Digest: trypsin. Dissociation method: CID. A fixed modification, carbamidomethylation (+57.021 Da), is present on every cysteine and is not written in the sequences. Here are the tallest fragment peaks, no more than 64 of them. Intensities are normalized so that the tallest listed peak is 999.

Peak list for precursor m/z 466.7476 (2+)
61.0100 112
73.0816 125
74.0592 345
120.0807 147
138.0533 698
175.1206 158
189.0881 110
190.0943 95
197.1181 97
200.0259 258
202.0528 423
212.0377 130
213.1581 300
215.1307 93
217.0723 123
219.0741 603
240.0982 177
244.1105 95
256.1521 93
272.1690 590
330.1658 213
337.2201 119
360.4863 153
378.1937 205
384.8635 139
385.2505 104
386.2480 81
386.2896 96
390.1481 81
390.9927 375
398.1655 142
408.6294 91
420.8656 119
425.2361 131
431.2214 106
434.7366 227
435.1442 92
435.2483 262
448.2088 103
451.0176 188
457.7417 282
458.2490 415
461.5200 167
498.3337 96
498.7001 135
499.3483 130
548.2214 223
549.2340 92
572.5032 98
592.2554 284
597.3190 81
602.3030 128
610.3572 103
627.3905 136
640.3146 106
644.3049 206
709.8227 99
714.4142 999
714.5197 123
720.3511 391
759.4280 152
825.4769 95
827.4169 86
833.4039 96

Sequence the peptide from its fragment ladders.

The precursor is at m/z 466.7476, its charge is 2+, and its neutral mass is 931.481 Da.

From a start of water plus a proton (19.018), the y ions read from the C-terminal end:
y1 175.1206: +156.1028 = R
y2 272.1690: +97.0484 = P
y3 385.2505: +113.0815 = L/I
y4 498.3337: +113.0832 = L/I
y5 627.3905: +129.0568 = E
y6 714.4142: +87.0237 = S
Gap from the last y ion to MH+: 218.07 = a gap (could be A + M(+15.99), or M + S, in either order)

From the N-terminus, the b series, with one proton (1.007) as its origin:
b2 219.0741: +218.0668 = a gap (could be A + M(+15.99), or M + S, in either order)
b4 435.1442: +216.0701 = a gap (could be D + T, or E + S, in either order)

Reading, N- to C-terminus: <gap 218.0668>SELLPR (unresolved stretches are given as masses). L is written for L/I.

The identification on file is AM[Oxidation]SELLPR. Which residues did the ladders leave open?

The gap of 218.0668 is AM[Oxidation], calculated 218.073.
Calculated mass 931.480 Da; observed 931.481 Da.

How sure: 99%
Assigned peaks: 175.1206 y1, 272.1690 y2, 385.2505 y3, 498.3337 y4, 627.3905 y5, 714.4142 y6, 431.2214 y7²⁺, 219.0741 b2, 435.1442 b4, 610.3572 y5-NH3, 597.3190 b6-CH4SO, 457.7417 parent-H2O²⁺